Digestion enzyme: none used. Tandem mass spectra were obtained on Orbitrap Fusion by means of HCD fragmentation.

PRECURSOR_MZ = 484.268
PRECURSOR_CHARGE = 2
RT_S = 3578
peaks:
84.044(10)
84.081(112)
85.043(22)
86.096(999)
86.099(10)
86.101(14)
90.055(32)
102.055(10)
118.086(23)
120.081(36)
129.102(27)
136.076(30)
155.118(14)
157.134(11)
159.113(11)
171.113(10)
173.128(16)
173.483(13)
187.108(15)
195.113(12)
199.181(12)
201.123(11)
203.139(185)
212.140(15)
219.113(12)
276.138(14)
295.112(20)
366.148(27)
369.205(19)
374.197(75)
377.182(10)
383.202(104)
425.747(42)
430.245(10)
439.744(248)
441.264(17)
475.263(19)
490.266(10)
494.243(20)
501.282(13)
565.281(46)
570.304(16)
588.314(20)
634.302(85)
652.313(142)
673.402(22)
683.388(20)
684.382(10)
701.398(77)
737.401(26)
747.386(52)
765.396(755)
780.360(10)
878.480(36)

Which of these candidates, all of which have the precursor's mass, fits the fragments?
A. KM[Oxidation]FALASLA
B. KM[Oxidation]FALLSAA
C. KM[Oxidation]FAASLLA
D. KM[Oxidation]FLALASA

Option: C; peptide: KM[Oxidation]FAASLLA.

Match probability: 0.99
Ion assignments: imm(K-NH3) = 84.081 | imm(L/I) = 86.096 | y1 = 90.055 | imm(F) = 120.081 | int SL-CO = 173.128 | int SL = 201.123 | y2 = 203.139 | b2-CH4SO = 212.140 | int FA = 219.113 | b2 = 276.138 | int M[Oxidation]F = 295.112 | int M[Oxidation]FA = 366.148 | b7-H2O(2+) = 374.197 | int FAAS = 377.182 | b7(2+) = 383.202 | b4-CH4SO = 430.245 | b8(2+) = 439.744 | p-H2O(2+) = 475.263 | b4 = 494.243 | b5-CH4SO = 501.282 | b5 = 565.281 | b6-CH4SO = 588.314 | b6-H2O = 634.302 | b6 = 652.313 | b7-CH4SO = 701.398 | a7 = 737.401 | b7-H2O = 747.386 | b7 = 765.396 | b8 = 878.480